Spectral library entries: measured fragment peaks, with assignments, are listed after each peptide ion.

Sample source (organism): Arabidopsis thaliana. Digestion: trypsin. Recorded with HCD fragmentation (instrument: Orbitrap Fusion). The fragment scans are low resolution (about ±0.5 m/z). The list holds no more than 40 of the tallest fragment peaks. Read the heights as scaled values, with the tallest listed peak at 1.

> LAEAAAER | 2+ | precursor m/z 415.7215
201.04|0.111;
223.66|0.038;
226.08|0.026;
242.56|0.024;
250.58|0.029;
254.10|0.033;
269.12|0.045;
272.19|0.094;
286.30|0.024;
287.22|0.057 y2-NH3+;
297.12|0.030;
304.15|0.079 y2+;
314.22|0.047 b3+;
315.29|0.028;
340.29|0.037;
343.24|0.037;
358.23|0.051 y3-NH3+;
359.23|0.045;
375.28|0.160 y3+;
376.27|0.034 y3+ iso1;
391.44|0.040;
407.15|0.040;
429.25|0.025 y4-NH3+;
446.35|0.271 y4+;
447.36|0.075 y4+ iso1;
500.43|0.061 y5-NH3+;
517.38|0.561 y5+;
518.46|0.113 y5+ iso1;
519.66|0.027;
528.37|0.084;
545.57|0.030;
616.49|0.040;
628.39|0.130 y6-H2O+ or a7+;
629.45|0.069;
646.48|1.000 y6+;
647.52|0.344 y6+ iso1;
703.61|0.026;
717.50|0.698 y7+;
718.55|0.290 y7+ iso1;
819.54|0.026
Probability: 99%

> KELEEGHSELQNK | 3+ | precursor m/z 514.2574
213.22|0.133;
215.26|0.165;
226.06|0.145;
258.07|0.113 b2+;
261.14|0.184 y2+;
343.27|0.117 a3+;
356.84|0.765;
365.86|0.119;
391.63|0.175;
399.43|0.122;
405.59|0.292;
406.52|0.181;
428.30|0.140 y7++;
476.25|0.121;
481.43|0.301;
487.51|1.000;
494.01|0.263;
502.60|0.140;
503.26|0.194;
508.82|0.767;
511.76|0.136;
522.49|0.110;
576.81|0.177 b10++ or y10-H2O++;
583.86|0.242;
584.54|0.140;
633.17|0.267;
634.21|0.132;
634.83|0.174;
642.17|0.113;
648.88|0.180;
649.42|0.135;
650.41|0.175;
695.39|0.132;
697.97|0.542 b12++;
699.16|0.208;
707.00|0.301 y12++;
712.43|0.123;
718.48|0.268 y6+;
731.68|0.177;
877.39|0.118
Probability: 99%

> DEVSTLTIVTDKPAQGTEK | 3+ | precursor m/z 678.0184
215.15|0.175;
217.23|0.838 a2+;
244.15|0.189;
245.08|1.000 b2+;
385.27|0.436;
404.33|0.262;
411.10|0.199;
437.25|0.208;
441.71|0.293;
486.86|0.175;
498.42|0.507;
538.38|0.245;
587.28|0.252;
587.98|0.175;
623.09|0.210;
635.38|0.187;
645.38|0.220 b6+;
660.56|0.272;
667.17|0.191;
688.39|0.259;
694.51|0.631 y13++;
711.06|0.177;
730.65|0.212 y7+;
743.07|0.251;
801.65|0.216 y15++;
835.94|0.249;
845.15|0.632 y16++;
859.45|0.196 b8+;
877.88|0.207;
894.91|0.700 y17++;
896.51|0.192;
927.80|0.213;
941.77|0.210;
958.46|0.211 b9+;
964.79|0.211;
1007.64|0.188;
1062.39|0.182;
1173.90|0.766 y11+;
1174.88|0.551 y11+ iso1;
1388.01|0.208 y13+
Probability: 99%

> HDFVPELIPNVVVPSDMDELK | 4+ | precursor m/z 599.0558
212.15|0.602;
213.19|0.108;
242.19|0.113 y2-H2O+;
247.13|0.141;
253.10|0.106 b2+;
283.23|0.144;
300.03|0.131;
311.22|0.682;
312.20|0.162;
382.28|0.160 b3-H2O+;
400.26|0.133 b3+;
410.33|0.352;
442.20|0.129;
468.15|0.561 y8++;
471.30|0.151 a4+;
476.71|0.131;
499.31|0.632 b4+;
500.34|0.247 b4+ iso1;
509.44|0.164;
527.32|0.115;
546.36|0.119;
635.44|0.104 y5+;
675.36|0.113;
725.42|0.360 b6+;
726.33|0.220 b6+ iso1;
727.46|0.112;
757.52|0.150;
837.44|0.227 y7+;
838.49|0.552 b7+;
839.54|0.360 b7+ iso1;
840.79|0.246;
934.60|1.000 y8+;
935.59|0.627 y8+ iso1;
936.63|0.276;
951.60|0.637 b8+;
952.61|0.355 b8+ iso1;
953.77|0.203;
1033.64|0.165 y9+;
1034.61|0.116 y9+ iso1;
1132.69|0.164 y10+
Probability: 99%

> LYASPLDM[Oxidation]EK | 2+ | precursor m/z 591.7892
219.11|0.136;
235.12|0.074;
249.25|1.000 a2+;
250.19|0.231;
277.20|0.523 b2+;
278.24|0.070;
348.17|0.152 b3+;
374.67|0.105 y6++;
375.50|0.088;
423.24|0.116 y3+;
460.14|0.066;
474.43|0.071;
483.52|0.073;
538.30|0.129 y4+;
539.38|0.088;
684.51|0.288;
685.52|0.160;
730.42|0.066 y6-H2O+;
748.49|0.567 y6+;
749.56|0.292 y6+ iso1;
750.53|0.135;
771.53|0.150;
772.57|0.080;
790.62|0.090;
818.57|0.265;
819.76|0.144;
835.57|0.272 y7+;
836.75|0.326;
842.59|0.404;
843.63|0.222;
888.59|0.066 y8-H2O+;
889.54|0.073;
906.65|0.681 y8+;
907.69|0.340 y8+ iso1;
908.71|0.116;
937.83|0.130;
965.68|0.185;
1036.77|0.075 b9+;
1069.71|0.090 y9+;
1070.64|0.084
Probability: 99%